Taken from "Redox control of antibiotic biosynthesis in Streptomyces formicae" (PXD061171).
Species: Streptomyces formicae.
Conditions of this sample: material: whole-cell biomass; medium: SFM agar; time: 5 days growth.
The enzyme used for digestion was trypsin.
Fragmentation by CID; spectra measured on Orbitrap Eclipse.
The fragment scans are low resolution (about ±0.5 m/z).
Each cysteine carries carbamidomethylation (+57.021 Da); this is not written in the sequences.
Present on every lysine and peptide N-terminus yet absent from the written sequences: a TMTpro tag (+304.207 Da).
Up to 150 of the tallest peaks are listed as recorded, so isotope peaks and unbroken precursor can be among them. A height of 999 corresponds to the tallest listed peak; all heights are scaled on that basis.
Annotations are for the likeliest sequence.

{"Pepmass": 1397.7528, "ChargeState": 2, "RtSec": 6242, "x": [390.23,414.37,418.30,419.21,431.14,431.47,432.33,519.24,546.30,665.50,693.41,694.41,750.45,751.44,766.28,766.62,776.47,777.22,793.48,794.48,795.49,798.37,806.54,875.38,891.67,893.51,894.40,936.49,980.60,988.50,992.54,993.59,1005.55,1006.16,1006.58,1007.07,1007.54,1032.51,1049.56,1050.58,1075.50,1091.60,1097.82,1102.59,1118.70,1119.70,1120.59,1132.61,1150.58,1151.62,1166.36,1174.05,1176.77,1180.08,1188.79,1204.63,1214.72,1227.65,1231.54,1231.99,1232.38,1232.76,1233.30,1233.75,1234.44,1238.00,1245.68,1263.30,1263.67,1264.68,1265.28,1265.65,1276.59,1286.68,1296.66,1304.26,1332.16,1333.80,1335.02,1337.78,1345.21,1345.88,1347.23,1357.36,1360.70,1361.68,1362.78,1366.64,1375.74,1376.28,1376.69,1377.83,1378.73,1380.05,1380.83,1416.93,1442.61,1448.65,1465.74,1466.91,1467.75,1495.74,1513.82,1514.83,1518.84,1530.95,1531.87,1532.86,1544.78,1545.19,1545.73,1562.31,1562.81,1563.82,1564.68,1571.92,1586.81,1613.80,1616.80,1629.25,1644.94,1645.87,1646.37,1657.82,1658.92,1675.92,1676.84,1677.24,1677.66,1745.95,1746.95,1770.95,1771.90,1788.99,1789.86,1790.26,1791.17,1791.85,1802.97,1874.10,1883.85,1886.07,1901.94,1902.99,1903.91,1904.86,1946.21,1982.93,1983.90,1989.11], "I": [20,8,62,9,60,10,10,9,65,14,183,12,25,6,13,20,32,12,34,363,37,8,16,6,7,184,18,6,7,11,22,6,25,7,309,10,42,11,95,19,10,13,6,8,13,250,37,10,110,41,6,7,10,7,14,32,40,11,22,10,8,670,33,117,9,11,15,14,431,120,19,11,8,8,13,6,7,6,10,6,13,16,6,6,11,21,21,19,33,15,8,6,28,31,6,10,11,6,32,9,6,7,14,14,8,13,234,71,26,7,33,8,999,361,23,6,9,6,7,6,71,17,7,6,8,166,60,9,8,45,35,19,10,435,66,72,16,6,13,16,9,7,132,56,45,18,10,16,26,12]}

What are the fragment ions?
- y3, 431.14
- y7, 893.51
- y8, 992.54
- y9, 1049.56
- y10, 1150.58
- y11, 1263.67
- y12, 1378.73
- y13, 1465.74
- y14, 1562.81
- y15, 1675.92
- y16, 1788.99
- b1, 418.30
- b4, 794.48
- b6, 1006.58
- b7, 1119.70
- b8, 1232.76
- b11, 1531.87
- b12, 1644.94
- b13, 1745.95
- b15, 1901.94
- y12-NH3, 1361.68
- y14-H2O, 1544.78
- y14-NH3, 1545.73
- b4-H2O, 776.47
- b8-H2O, 1214.72
- a4, 766.62
- a8, 1204.63
- b3 or y5, 693.41
- b1 isotope, 419.21
- b4 isotope, 795.49
- y7 isotope, 894.40
- y8 isotope, 993.59
- y9 isotope, 1050.58
- b7 isotope, 1120.59
- y10 isotope, 1151.62
- y11 isotope, 1264.68
- y12-NH3 isotope, 1362.78
- y13 isotope, 1466.91
- b11 isotope, 1532.86
- y14 isotope, 1563.82
- b12 isotope, 1645.87
- y15 isotope, 1676.84
- b13 isotope, 1746.95
- y16 isotope, 1789.86
- b15 isotope, 1902.99

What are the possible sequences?
IQFTPDLLPSDITGVSIFDQQR
Match probability: 0.99

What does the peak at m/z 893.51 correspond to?
The ion y7 accounts for m/z 893.51: the last 7 residues (SIFDQQR), charge 1+.

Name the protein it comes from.
MoxR-like ATPase (KY5_2074, A0A291Q658), residues 76 to 97.